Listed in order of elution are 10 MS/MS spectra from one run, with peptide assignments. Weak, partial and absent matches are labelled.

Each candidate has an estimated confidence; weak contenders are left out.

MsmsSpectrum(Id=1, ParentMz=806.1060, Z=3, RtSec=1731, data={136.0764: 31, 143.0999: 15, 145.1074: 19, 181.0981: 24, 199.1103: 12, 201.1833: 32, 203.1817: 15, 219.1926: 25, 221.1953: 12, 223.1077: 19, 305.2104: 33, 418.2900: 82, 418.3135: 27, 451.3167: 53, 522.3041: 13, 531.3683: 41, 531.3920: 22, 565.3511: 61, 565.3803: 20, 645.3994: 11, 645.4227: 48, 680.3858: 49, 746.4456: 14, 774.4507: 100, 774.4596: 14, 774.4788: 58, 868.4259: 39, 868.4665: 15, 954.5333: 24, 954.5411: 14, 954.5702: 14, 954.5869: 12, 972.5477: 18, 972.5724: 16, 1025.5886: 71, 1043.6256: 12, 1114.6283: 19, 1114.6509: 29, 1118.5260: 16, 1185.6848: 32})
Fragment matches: 451.3167 is y1; 565.3511 is y2; 680.3858 is y3; 868.4665 is y5; 1118.5260 is y7; 418.2900 is b1; 645.4227 is b3; 774.4596 is b4; 972.5724 is b6; 1114.6509 is b8; 1185.6848 is b9; 954.5702 is b6-18; 1025.5886 is b7-18; 136.0764 is imm(Y); 305.2104 is intact tag
Rank 1: (itraq8)-IINEPTAAALSYGMN(deam)NK(itraq8) (strong)
Precursor error: +1.3 ppm; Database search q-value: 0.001; Residues whose order the peaks leave open: I2-N3, P5-T6, S11-Y12, G13-M14

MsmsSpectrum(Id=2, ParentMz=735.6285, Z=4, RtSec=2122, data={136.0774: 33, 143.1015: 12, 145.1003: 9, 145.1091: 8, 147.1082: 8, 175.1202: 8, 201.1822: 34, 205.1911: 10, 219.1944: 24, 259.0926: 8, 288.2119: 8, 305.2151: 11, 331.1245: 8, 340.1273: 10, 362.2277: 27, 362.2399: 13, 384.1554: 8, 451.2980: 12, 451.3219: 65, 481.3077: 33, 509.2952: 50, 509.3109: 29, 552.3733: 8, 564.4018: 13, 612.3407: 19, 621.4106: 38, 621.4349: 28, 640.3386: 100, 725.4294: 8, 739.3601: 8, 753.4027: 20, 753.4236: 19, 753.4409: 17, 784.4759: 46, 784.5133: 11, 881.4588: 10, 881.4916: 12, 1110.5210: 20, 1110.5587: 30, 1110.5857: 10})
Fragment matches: 451.3219 is y1; 564.4018 is y2; 621.4349 is y3; 784.4759 is y4; 362.2399 is b1; 509.2952 is b2; 640.3386 is b3; 753.4236 is b4; 881.4916 is b5; 1110.5587 is b8; 481.3077 is a2; 612.3407 is a3; 725.4294 is a4; 331.1245 is int(SAGD); 136.0774 is imm(Y); 305.2151 is intact tag
Rank 1: (itraq8)-GFMIQGGDISAGDGTGGESIYGLK(itraq8) via the M+1 peak (strong)
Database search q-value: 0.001; Residues whose order the peaks leave open: G6-D8, I9-I20

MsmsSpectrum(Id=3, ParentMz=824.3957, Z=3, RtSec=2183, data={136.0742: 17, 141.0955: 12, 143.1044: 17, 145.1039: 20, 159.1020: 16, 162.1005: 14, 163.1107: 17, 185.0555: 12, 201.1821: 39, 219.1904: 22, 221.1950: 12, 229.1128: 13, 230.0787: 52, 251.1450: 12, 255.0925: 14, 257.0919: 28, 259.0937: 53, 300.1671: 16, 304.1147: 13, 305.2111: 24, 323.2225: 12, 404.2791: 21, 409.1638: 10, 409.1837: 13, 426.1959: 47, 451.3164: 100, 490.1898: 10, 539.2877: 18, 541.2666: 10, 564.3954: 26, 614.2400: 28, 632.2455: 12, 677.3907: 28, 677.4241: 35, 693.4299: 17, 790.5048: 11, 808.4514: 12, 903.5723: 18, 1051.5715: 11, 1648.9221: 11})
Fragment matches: 451.3164 is y1; 564.3954 is y2; 1051.5715 is y7; 230.0787 is b2; 426.1959 is b4-18; 539.2877 is b5-18; 304.1147 is int(TSD); 490.1898 is int(WTSD); 305.2111 is intact tag
Rank 1: DNLTLWTSDMQDDGADEIK(itraq8) (weak)

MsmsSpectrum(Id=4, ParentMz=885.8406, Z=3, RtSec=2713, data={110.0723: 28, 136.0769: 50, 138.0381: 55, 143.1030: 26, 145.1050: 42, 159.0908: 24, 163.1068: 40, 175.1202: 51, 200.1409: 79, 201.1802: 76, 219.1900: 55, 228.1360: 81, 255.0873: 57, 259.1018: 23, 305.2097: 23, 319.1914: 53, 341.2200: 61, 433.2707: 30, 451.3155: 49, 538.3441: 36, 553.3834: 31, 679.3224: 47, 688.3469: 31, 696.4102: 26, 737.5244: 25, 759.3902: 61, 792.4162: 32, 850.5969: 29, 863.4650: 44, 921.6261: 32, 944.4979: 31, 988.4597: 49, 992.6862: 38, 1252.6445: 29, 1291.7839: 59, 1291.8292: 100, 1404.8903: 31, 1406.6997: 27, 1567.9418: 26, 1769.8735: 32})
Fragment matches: 175.1202 is y1; 688.3469 is y6; 759.3902 is y7; 988.4597 is y9; 737.5244 is b1; 850.5969 is b2; 921.6261 is b3; 992.6862 is b4; 553.3834 is b5^2+; 1291.8292 is b7; 1404.8903 is b8; 1567.9418 is b9; 110.0723 is imm(H); 136.0769 is imm(Y)
Rank 1: (itraq8)-K(itraq8)LAALADLYVNDAFGTAHR via the M+1 peak (very strong)
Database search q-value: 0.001; Residues whose order the peaks leave open: A6-D7, N11-D12, F14-H18

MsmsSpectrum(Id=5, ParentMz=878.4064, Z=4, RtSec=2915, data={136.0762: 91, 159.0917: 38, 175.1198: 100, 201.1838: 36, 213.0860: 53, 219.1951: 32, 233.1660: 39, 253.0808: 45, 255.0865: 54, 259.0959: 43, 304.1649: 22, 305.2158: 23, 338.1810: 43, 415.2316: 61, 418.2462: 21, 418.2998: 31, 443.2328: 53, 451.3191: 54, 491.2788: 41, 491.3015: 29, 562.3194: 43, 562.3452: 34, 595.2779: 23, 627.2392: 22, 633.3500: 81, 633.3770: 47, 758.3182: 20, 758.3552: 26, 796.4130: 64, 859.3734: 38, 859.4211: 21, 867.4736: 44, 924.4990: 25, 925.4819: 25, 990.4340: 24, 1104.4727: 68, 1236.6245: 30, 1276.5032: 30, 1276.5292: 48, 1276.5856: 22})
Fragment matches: 175.1198 is y1; 338.1810 is y2; 595.2779 is y4; 758.3552 is y5; 990.4340 is y7; 1104.4727 is y9; 1276.5292 is y11; 491.3015 is b1; 562.3194 is b2; 633.3770 is b3; 867.4736 is b5; 924.4990 is b6; 136.0762 is imm(Y); 159.0917 is imm(W); 305.2158 is intact tag
Rank 1: (itraq8)-WAAYAGPGGWNDPDMLEVGN(deam)GGMTYQEYR (strong)
Precursor error: +10.4 ppm; Residues whose order the peaks leave open: Y4-A5, P7-V18, G19-N20, M23-T24, Q26-E27

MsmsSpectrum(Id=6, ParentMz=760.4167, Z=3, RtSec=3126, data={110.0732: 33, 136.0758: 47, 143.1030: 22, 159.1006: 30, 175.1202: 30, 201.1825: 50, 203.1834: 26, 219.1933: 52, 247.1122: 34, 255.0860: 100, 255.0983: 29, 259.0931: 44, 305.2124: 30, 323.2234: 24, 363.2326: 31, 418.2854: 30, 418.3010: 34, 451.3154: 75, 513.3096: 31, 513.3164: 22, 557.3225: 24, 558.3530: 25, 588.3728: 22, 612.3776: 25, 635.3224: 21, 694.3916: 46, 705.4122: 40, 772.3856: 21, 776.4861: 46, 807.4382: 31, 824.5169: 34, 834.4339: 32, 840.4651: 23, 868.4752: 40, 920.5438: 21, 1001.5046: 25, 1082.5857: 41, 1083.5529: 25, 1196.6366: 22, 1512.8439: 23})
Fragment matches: 175.1202 is y1; 557.3225 is y4; 694.3916 is y5; 920.5438 is y7; 418.3010 is b1; 705.4122 is b4; 868.4752 is b5; 1082.5857 is b7; 558.3530 is b3-18; 110.0732 is imm(H); 136.0758 is imm(Y); 305.2124 is intact tag
Rank 1: (itraq8)-LGTEYVDLYLIHWPVR via the M+1 peak (very strong)
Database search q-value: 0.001; Residues whose order the peaks leave open: G2-E4, V6-D7, L8-Y9, W13-V15

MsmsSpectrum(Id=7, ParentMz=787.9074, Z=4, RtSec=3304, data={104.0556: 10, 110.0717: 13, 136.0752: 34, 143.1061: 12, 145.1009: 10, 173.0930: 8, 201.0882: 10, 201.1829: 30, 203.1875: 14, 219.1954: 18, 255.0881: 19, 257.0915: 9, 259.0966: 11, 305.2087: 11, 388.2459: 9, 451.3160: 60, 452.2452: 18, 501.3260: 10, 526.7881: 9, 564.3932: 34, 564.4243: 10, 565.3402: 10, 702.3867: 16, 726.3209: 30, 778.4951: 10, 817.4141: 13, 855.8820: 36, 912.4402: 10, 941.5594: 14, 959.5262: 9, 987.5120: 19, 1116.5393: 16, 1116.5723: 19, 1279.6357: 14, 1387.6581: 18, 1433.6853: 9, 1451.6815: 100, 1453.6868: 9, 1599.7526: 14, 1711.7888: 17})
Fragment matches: 451.3160 is y1; 564.3932 is y2; 778.4951 is y4; 941.5594 is y5; 452.2452 is b1; 565.3402 is b2; 702.3867 is b3; 817.4141 is b4; 987.5120 is b6; 1116.5723 is b7; 1279.6357 is b8; 1451.6815 is b10; 855.8820 is b12^2+; 912.4402 is b13^2+; 1433.6853 is b10-18; 959.5262 is a6; 173.0930 is int(AE-28); 201.0882 is int(AE); 104.0556 is imm(M); 110.0717 is imm(H); 136.0752 is imm(Y); 305.2087 is intact tag
Rank 1: (itraq8)-M(ox)IHN(deam)GIEYGDMQLIAEAYDVLK(itraq8) (very strong)
Precursor error: -2.4 ppm; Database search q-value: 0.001; Residues whose order the peaks leave open: G5-I6, G9-D10, M11-Q12, I14-A17, D19-V20

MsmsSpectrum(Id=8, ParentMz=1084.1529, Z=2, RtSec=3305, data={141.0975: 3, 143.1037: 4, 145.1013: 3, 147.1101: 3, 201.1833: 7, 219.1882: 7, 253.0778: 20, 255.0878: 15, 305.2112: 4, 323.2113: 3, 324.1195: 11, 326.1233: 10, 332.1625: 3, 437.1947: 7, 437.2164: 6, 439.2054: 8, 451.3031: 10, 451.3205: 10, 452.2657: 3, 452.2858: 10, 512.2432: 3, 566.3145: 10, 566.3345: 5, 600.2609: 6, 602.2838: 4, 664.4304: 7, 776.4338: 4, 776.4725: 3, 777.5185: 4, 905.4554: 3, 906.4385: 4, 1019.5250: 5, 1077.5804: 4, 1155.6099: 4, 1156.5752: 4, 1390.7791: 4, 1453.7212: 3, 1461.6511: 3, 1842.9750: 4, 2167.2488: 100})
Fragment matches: 451.3205 is y1; 664.4304 is y4; 777.5185 is y5; 452.2858 is b1; 566.3145 is b2; 776.4725 is b4; 1077.5804 is b6; 1390.7791 is b9
Rank 1: (itraq8)-FNPLWN(deam)SLILGGVK(itraq8) (strong)
Precursor error: +11.5 ppm; Organism: Arachis hypogaea; Residues whose order the peaks leave open: P3-L4, W5-N6, S7-I9, G11-V13

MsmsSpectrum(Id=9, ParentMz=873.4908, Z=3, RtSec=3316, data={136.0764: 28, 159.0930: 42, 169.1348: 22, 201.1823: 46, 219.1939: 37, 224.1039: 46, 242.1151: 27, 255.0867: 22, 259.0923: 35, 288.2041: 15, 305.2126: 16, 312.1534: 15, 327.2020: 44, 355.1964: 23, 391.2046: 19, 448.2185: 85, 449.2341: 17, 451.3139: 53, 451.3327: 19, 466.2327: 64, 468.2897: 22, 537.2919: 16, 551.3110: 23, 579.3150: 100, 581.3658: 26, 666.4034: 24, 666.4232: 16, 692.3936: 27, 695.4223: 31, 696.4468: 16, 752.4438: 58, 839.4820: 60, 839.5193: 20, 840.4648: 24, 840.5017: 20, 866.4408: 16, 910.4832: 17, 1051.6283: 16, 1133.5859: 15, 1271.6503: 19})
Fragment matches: 451.3139 is y1; 666.4034 is y4; 910.4832 is b8; 136.0764 is imm(Y); 159.0930 is imm(W); 305.2126 is intact tag
Rank 1: IPSWNNVVLAYEPVWAIGTGK(itraq8) (weak); or (itraq8)-DSVGLISDRHESINAAVVK(itraq8) (very weak)
Another sequence also explains some of the peaks.

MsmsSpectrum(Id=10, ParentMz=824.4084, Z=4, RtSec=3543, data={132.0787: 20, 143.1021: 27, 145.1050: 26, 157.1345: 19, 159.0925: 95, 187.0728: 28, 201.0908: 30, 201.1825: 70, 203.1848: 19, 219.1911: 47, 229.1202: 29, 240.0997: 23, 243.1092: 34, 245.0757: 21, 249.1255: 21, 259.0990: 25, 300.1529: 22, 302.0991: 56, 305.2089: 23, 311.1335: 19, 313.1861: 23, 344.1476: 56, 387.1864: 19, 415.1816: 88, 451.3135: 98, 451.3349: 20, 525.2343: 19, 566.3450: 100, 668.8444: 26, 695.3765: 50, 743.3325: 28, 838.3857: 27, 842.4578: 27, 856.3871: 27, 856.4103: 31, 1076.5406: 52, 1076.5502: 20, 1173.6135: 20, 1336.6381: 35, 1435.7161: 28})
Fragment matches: 451.3135 is y1; 566.3450 is y2; 695.3765 is y3; 842.4578 is y4; 229.1202 is b2; 344.1476 is b3; 415.1816 is b4; 856.4103 is b8; 838.3857 is b8-18; 387.1864 is a4; 187.0728 is int(DA); 243.1092 is int(NQ); 245.0757 is int(DE); 300.1529 is int(DAI); 302.0991 is int(DDA); 313.1861 is int(QAI); 159.0925 is imm(W)
Rank 1: IDDAIEQAIQWLDANQLAEADEFEDK(itraq8) (strong)
Precursor error: +4.9 ppm; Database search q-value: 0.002; Organism: Arachis hypogaea; Residues whose order the peaks leave open: I1-D2, I5-A8, I9-E22

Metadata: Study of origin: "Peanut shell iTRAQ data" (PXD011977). Sample species: Arachis hypogaea. Sample details: run type: fraction series; material: shell; extract: high-pH reversed-phase peptide fraction; itraq channels: mixed treatment conditions. Proteins were digested with trypsin. The experiment used TripleTOF 5600 as its mass spectrometer.